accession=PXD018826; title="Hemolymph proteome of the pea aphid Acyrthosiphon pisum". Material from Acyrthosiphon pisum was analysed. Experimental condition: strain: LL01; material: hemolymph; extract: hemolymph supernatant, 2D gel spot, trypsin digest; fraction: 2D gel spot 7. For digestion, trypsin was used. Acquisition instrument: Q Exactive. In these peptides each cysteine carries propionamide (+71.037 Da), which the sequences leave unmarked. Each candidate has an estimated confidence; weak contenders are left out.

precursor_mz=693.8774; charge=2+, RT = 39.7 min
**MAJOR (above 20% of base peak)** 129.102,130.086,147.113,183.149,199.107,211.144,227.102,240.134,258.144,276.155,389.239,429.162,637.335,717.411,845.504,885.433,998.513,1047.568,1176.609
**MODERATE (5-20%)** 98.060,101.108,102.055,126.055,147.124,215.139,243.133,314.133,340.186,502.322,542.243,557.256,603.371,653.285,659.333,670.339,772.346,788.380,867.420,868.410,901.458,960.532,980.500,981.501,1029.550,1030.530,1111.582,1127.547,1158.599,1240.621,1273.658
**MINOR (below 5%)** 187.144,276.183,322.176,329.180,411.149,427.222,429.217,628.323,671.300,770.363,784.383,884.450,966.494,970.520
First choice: IPESDKNTILEK
ID confidence: confident
Alternatives: none close
Theoretical neutral mass: 1385.7402 Da
Matched intensity: 90%
Cleavages seen: 11 of 11
Neutral mass: 1385.740 Da
Matched peaks:
mz,ion
101.108,K immonium
102.055,E immonium
129.102,y1-H2O
130.086,y1-NH3
147.113,y1
183.149,a2
187.144,internal TI-CO
199.107,internal PE-CO
211.144,b2
215.139,internal TI
227.102,internal PE
243.133,internal LE
258.144,y2-H2O
276.155,y2
314.133,internal PES
322.176,b3-H2O
329.180,internal NTI
340.186,b3
389.239,y3
427.222,b4
429.162,internal PESD
502.322,y4
542.243,b5
557.256,internal PESDK
603.371,y5
628.323,y11-H2O^2
637.335,y11^2
670.339,b6
671.300,internal PESDKN
717.411,y6
784.383,b7
845.504,y7
867.420,b8-H2O
868.410,b8-NH3
885.433,b8
960.532,y8
970.520,a9
980.500,b9-H2O
981.501,b9-H2O isotope
998.513,b9
1029.550,y9-H2O
1030.530,y9-NH3
1047.568,y9
1158.599,y10-H2O
1176.609,y10
1273.658,y11